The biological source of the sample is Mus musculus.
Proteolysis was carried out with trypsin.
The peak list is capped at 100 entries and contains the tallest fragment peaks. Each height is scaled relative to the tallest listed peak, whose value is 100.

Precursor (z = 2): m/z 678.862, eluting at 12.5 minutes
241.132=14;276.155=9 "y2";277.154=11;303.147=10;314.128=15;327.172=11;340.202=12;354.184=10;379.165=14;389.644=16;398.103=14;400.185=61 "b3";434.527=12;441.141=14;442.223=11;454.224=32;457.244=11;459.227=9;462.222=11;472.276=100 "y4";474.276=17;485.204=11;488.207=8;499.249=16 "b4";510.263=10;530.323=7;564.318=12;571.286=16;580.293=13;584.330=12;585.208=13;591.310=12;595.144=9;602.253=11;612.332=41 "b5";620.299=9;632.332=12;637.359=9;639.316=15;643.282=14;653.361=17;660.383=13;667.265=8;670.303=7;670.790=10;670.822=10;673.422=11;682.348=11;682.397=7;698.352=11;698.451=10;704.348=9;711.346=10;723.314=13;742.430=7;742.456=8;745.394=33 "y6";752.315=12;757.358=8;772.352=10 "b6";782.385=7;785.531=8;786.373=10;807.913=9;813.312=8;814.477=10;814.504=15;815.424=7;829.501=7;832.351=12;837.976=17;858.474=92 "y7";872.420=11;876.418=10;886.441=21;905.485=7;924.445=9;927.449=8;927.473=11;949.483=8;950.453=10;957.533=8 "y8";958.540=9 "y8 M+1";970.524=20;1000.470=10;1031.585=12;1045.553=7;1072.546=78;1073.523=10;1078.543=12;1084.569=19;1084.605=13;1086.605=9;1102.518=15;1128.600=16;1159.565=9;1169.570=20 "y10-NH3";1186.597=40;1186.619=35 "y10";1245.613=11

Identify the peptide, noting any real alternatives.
{"[Carbamidomethyl]-INDVIC[Carbamidomethyl]LPVEK": 0.90}